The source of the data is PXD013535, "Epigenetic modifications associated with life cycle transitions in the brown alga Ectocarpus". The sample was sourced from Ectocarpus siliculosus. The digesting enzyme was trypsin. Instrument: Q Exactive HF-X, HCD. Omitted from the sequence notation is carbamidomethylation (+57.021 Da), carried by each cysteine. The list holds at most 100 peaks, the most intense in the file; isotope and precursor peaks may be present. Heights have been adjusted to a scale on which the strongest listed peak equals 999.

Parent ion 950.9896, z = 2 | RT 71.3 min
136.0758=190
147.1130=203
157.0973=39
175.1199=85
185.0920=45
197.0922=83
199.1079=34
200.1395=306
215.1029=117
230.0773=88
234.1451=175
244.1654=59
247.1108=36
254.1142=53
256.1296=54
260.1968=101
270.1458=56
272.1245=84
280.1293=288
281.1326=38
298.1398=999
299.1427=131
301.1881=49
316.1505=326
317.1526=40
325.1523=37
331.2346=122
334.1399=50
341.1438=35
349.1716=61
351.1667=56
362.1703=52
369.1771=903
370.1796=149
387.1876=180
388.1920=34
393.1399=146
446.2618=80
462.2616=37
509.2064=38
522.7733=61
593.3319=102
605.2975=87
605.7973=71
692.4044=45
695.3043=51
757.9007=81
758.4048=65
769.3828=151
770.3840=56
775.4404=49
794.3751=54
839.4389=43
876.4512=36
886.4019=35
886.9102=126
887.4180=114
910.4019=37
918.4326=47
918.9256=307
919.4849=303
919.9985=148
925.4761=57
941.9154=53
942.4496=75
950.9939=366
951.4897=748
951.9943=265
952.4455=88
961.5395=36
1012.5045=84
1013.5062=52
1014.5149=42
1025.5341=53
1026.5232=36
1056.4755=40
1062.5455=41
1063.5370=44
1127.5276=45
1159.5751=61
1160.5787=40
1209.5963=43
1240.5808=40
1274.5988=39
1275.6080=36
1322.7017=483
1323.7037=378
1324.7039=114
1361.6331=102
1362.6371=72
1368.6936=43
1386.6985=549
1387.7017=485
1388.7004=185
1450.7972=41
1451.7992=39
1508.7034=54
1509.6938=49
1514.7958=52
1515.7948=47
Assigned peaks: y1 at 147.11, y2 at 260.20, y3 at 331.23, y4 at 446.26, y5 at 593.33, y6 at 692.40, y7 at 839.44, y9 at 1025.53, y12 at 1386.70, y13 at 1514.80, y13++ at 757.90, b2 at 215.10, b3 at 316.15, b4 at 387.19, b8 at 876.45, b10 at 1062.55, b11++ at 605.30, y7-CH4SO at 775.44, y9-CH4SO at 961.54, y12-CH4SO at 1322.70, y12-H2O at 1368.69, y13-CH4SO at 1450.80, b2-H2O at 197.09, b3-H2O at 298.14, b4-H2O at 369.18, b10-H2O++ at 522.77, p++ at 950.99, int(PT) at 199.11, int(AK) at 200.14, int(VM[Oxidation]) at 247.11, int(TAK) at 301.19, int(FDA) at 334.14, int(PTY) at 362.17, int(M[Oxidation]VFD) at 509.21, int(PTYSVM[Oxidation]) at 695.30, imm. Y at 136.08, b3-H2O M+1 at 299.14, b3 M+1 at 317.15, b4-H2O M+1 at 370.18, b4 M+1 at 388.19, b11++ M+1 at 605.80, y13++ M+1 at 758.40, p++ M+1 at 951.49, p++ M+2 at 951.99, y12-CH4SO M+1 at 1323.70, y12-CH4SO M+2 at 1324.70, y12 M+1 at 1387.70, y12 M+2 at 1388.70, y13-CH4SO M+1 at 1451.80, y13 M+1 at 1515.79
Assignment: [Acetyl]-ATTAKPTYSVM[Oxidation]VFDAIK
Estimated confidence: near certain
Mods: acetylation on the N-terminus and oxidation on M11; Elemental formula: C86H137N19O27S; Calculated mass: 1899.9652 Da; Precursor error: -0.3 ppm; Explained intensity: 69%; Source protein: H15 domain-containing protein (Esi_0057_0056, D7G4I5); Location: 2-18; Residues the ladder does not order: A1-T2, P6-Y8, S9-V10